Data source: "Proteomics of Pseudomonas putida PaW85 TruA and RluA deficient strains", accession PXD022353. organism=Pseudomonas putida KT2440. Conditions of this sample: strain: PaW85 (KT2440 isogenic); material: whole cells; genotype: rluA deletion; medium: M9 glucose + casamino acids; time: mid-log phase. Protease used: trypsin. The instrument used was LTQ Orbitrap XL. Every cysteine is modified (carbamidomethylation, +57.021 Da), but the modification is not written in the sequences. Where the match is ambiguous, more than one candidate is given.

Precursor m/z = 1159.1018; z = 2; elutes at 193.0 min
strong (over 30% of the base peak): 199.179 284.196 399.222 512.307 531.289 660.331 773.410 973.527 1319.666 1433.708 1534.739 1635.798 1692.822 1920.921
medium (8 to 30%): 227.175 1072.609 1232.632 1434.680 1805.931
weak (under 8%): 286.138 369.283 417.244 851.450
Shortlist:
* IIGIDLGTTNSCVSILENGNVK [99%]
Monoisotopic mass: 2316.1995 Da
Precursor error: -4.5 ppm
Share of listed intensity explained: 97%
Bond coverage: 16 of 21
From protein: Chaperone protein DnaK (dnaK, Q88DU2)
Residues: 4-25
Species: Pseudomonas putida
Neutral mass: 2316.189 Da
Peak identities: a2 = 199.179; b2 = 227.175; b3 = 284.196; internal GID = 286.138; internal IGID = 399.222; y4 = 417.244; b5 = 512.307; y5 = 531.289; y6 = 660.331; y7 = 773.410; y9 = 973.527; y10 = 1072.609; y11 = 1232.632; y12 = 1319.666; y13 = 1433.708; y14 = 1534.739; y15 = 1635.798; y16 = 1692.822; y17 = 1805.931; y18 = 1920.921